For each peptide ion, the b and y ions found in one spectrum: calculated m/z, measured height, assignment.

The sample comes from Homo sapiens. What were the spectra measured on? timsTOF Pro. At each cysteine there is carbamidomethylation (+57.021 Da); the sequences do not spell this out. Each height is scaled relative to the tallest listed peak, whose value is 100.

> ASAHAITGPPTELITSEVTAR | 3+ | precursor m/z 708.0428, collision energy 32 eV
347.204 (16) [y(3)],
355.185 (19) [b(8)^2],
367.172 (9) [b(4)],
382.201 (17) [y(7)^2],
403.711 (14) [b(9)^2],
438.210 (25) [b(5)],
438.743 (18) [y(8)^2],
446.272 (13) [y(4)],
452.238 (18) [b(10)^2],
502.762 (12) [b(11)^2],
551.294 (12) [b(6)],
559.806 (12) [y(10)^2],
567.283 (22) [b(12)^2],
575.315 (20) [y(5)],
610.330 (16) [y(11)^2],
623.825 (12) [b(13)^2],
652.341 (20) [b(7)],
658.856 (10) [y(12)^2],
662.347 (46) [y(6)],
680.367 (26) [b(14)^2],
707.383 (16) [y(13)^2],
709.363 (41) [b(8)],
730.891 (13) [b(15)^2],
763.394 (100) [y(7)],
806.416 (16) [b(9)],
876.479 (59) [y(8)],
878.478 (4) [y(17)^2],
888.462 (17) [b(18)^2],
989.563 (19) [y(9)],
1004.516 (8) [b(11)],
1118.605 (8) [y(10)],
1133.559 (8) [b(12)],
1219.653 (6) [y(11)],
1246.643 (17) [b(13)],
1316.706 (6) [y(12)],
1359.727 (7) [b(14)]

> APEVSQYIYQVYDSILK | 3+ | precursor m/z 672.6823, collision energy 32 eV
397.208 (54) [b(4)],
460.313 (68) [y(4)],
484.240 (100) [b(5)],
564.800 (59) [y(9)^2],
575.340 (91) [y(5)],
612.299 (74) [b(6)],
738.403 (64) [y(6)],
775.362 (92) [b(7)],
837.472 (60) [y(7)],
888.446 (83) [b(8)],
965.530 (80) [y(8)],
1051.510 (88) [b(9)],
1128.594 (83) [y(9)],
1179.568 (65) [b(10)]

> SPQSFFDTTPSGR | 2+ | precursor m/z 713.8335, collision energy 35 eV
232.140 (52) [y(2)],
313.151 (25) [b(3)],
400.183 (65) [b(4)],
416.225 (61) [y(4)],
517.273 (48) [y(5)],
547.251 (48) [b(5)],
618.321 (27) [y(6)],
694.320 (55) [b(6)],
733.348 (71) [y(7)],
809.346 (50) [b(7)],
880.416 (100) [y(8)],
1011.442 (73) [b(9)],
1027.484 (12) [y(9)],
1114.516 (40) [y(10)],
1242.575 (35) [y(11)]

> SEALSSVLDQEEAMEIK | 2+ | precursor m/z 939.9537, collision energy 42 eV
288.119 (69) [b(3)],
389.239 (61) [y(3)],
401.203 (75) [b(4)],
488.235 (92) [b(5)],
520.280 (26) [y(4)],
720.360 (100) [y(6)],
849.402 (47) [y(7)],
977.461 (31) [y(8)],
1092.488 (45) [y(9)],
1205.572 (66) [y(10)],
1391.672 (63) [y(12)],
1478.704 (53) [y(13)]